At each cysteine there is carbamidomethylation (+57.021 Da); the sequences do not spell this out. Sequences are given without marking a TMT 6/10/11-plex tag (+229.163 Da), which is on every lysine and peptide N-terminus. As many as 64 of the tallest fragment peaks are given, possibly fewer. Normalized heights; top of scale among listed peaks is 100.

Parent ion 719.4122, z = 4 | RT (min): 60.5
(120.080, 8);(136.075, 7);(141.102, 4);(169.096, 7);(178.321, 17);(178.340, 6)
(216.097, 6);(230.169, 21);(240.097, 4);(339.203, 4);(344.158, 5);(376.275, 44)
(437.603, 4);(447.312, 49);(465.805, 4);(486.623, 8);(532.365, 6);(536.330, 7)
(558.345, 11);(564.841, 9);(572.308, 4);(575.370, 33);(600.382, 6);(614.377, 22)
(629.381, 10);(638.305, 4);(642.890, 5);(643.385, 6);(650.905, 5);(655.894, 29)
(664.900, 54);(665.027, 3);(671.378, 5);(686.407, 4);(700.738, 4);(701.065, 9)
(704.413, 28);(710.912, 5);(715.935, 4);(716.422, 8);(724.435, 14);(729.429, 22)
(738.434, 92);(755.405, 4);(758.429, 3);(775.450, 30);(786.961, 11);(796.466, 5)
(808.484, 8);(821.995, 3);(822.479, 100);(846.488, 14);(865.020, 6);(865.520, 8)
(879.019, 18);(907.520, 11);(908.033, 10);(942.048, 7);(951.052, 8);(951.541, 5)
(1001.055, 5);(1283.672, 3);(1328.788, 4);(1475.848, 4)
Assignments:
822.479 b11++
738.434 b9++
664.900 b8++
447.312 y2
376.275 y1
575.370 y3
775.450 y5
655.894 b8-H2O++
704.413 y4
614.377 b7++
729.429 b9-H2O++
230.169 cleaved tag
879.019 b12++
846.488 y6
558.345 y3-NH3
786.961 b10++
564.841 b6++
120.080 immonium F
951.052 b14++
942.048 b14-H2O++
169.096 PA internal
536.330 b5++
216.097 SQ internal
344.158 GSQA internal
141.102 PA-CO internal
1475.848 b9
1328.788 b8
686.407 y4-H2O
339.203 PAIG internal
758.429 y5-NH3
ID: NLKEQGVTFPAIGSQAAEQAK (0.99)
Mods: only the fixed ones; Monoisotopic mass: 2873.6219 Da; Matched intensity: 75%; Bond coverage: 15 of 20; Source protein: Signal transducing adapter molecule 1 (STAM, Q92783); Position in protein: 134-154; Species: Homo sapiens

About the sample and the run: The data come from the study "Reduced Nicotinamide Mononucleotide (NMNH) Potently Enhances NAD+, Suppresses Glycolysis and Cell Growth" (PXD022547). The material is from Homo sapiens. Sample details: material: cultured cells. Cleaved with trypsin. Note that the data were acquired on Orbitrap Fusion Lumos with HCD fragmentation.